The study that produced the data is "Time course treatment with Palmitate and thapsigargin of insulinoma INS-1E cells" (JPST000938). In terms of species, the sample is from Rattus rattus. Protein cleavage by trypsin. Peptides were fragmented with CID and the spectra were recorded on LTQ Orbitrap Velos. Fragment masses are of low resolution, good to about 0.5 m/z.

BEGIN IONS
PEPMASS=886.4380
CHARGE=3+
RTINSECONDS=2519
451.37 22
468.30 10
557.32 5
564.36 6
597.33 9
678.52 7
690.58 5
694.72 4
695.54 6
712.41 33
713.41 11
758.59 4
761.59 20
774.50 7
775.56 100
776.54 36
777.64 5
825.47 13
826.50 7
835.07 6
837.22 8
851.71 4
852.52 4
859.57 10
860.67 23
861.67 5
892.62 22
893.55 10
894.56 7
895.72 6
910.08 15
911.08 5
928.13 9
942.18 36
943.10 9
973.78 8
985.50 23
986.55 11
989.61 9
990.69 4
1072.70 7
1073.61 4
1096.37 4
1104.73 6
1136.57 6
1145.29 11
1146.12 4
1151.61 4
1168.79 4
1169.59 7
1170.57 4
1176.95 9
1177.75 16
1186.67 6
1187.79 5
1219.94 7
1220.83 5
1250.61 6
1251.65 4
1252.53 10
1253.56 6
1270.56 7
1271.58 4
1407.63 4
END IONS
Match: (itraq8)-YEDIC(cam)PSTHNM(ox)DVPNIK(itraq8), 99%
Modifications: an iTRAQ 8-plex tag on the N-terminus, carbamidomethylation on C5, oxidation on M11 and an iTRAQ 8-plex tag on K17 | Molecular formula: C100[13C]14H181N29[15N]2O37S2 | Calculated mass: 2656.3086 Da | Share of listed intensity explained: 64% | Cleavages seen: 15 of 16 | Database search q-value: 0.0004
Peak annotations:
451.37,y1
468.30,b1
564.36,y2
597.33,b2
678.52,y3
712.41,b3
713.41,b3 13C
758.59,y4-NH3
761.59,b10^2
775.56,y4
776.54,y4 13C
825.47,b4
826.50,b4 13C
835.07,b11^2
892.62,b12^2
942.18,b13^2
985.50,b5
986.55,b5 13C
989.61,y6
1136.57,y7
1151.61,b7-H2O
1169.59,b7
1170.57,b7 13C
1250.61,y8
1251.65,y8 13C
1252.53,b8-H2O
1253.56,b8-H2O 13C
1270.56,b8
1271.58,b8 13C
1407.63,b9